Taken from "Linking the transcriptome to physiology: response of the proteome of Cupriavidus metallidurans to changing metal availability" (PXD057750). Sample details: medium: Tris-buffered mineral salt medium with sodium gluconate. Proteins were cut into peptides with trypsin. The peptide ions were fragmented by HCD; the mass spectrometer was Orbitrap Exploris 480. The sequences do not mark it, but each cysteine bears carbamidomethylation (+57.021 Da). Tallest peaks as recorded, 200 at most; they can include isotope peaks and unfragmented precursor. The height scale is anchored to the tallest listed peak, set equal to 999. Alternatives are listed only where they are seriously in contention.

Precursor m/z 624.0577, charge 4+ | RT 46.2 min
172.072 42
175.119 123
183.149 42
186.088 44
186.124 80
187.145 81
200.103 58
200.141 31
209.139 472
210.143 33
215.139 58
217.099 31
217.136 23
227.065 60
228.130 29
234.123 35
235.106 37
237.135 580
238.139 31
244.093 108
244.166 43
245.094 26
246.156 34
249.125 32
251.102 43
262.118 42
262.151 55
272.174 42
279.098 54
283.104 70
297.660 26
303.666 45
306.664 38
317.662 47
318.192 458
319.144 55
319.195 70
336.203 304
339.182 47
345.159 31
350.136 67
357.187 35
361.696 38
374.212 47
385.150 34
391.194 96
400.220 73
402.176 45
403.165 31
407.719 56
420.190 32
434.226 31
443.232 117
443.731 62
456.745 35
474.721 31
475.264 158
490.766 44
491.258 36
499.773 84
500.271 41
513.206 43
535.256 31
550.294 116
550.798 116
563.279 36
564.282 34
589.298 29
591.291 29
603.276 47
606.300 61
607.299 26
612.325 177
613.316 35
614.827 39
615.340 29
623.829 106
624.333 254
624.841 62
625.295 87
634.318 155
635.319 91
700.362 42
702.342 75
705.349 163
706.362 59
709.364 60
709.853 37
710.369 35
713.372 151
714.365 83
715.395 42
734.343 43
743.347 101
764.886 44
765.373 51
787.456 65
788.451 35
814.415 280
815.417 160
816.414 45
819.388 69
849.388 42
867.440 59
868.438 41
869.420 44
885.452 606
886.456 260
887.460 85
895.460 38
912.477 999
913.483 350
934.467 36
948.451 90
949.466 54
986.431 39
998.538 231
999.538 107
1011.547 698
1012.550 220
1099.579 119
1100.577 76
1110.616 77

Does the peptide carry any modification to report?
No, there is none to report.

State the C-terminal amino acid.
It is arginine (R).

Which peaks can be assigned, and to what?
y1 (175.119), y2 (246.156), y3 (374.212), y4 (475.264), y5 (612.325), y5 2+ (306.664), y6 (713.372), y6 2+ (357.187), y7 (814.415), y7 2+ (407.719), y8 (885.452), y8 2+ (443.232), y9 (998.538), y9 2+ (499.773), y10 (1099.579), y10 2+ (550.294), y13 2+ (709.364), b4 (400.220), b5 (563.279), b6 (634.318), b6 2+ (317.662), b7 (705.349), b9 (948.451), b9 2+ (474.721), y5-H2O 2+ (297.660), y8-H2O (867.440), y8-H2O 2+ (434.226), y9-H2O 2+ (490.766), y9-NH3 2+ (491.258), y11-H2O 2+ (614.827), y13-H2O 2+ (700.362), y14-NH3 2+ (764.886), internal DYA (350.136), internal GNFT (420.190), y8 2+ 13C (443.731), y9 2+ 13C (500.271), y10 2+ 13C (550.798), b6 13C (635.319), y7 13C (815.417), y7 13C2 (816.414), y8-H2O 13C (868.438), y8 13C (886.456), y8 13C2 (887.460), y9 13C (999.538), y10 13C (1100.577)

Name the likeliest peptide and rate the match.
- VGKDYAAQDQGNFTIATTHTQAR	very high